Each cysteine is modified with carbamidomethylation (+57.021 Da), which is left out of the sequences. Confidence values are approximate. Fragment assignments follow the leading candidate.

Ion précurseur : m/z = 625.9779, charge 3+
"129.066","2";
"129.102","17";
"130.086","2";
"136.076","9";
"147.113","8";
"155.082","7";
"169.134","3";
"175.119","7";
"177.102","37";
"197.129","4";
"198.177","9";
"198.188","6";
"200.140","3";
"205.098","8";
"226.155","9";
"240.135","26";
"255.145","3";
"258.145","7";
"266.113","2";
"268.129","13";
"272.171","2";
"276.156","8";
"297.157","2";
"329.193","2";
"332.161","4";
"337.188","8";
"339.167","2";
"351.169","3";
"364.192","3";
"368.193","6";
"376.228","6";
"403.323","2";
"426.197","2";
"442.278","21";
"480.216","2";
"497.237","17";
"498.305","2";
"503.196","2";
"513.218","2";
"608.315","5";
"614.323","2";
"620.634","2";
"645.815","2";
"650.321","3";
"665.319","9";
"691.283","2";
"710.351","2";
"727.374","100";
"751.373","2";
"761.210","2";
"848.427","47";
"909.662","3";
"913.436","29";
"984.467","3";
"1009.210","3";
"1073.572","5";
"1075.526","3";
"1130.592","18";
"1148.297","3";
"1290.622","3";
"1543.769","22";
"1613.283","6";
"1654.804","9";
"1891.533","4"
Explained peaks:
- y1, 175.119
- y2, 272.171
- y5, 650.321
- y6, 751.373
- y7, 848.427
- y9, 1073.572
- y10, 1130.592
- y11, 1290.622
- y11²⁺, 645.815
- y14, 1543.769
- b2, 205.098
- y2-NH3, 255.145
- y15-NH3, 1654.804
- a2, 177.102
- imm Y, 136.076
Hits:
#1 GFQGPVCGPKPTYSQPR: 0.99
Modifications: only the fixed ones; Elemental formula: C83H126N24O24S; Mass error: +1.1 ppm; Explained intensity: 31%; Source protein: Calponin (A0A3Q0KL35); Residues: 146-162; Protein's organism: Schistosoma mansoni; Cleavage: one end was not made by the enzyme; Residues whose order the peaks leave open: G1-F2, G4-V6, P9-K10, Y13-Q15

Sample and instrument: Species: Schistosoma mansoni. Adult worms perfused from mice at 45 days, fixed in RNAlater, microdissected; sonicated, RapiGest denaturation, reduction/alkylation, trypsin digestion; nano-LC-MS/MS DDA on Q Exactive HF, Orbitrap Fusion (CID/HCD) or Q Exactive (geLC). Sample details: material: esophageal fragment; time: adult, 45 days after mouse infection. Enzymatic digestion was performed using trypsin.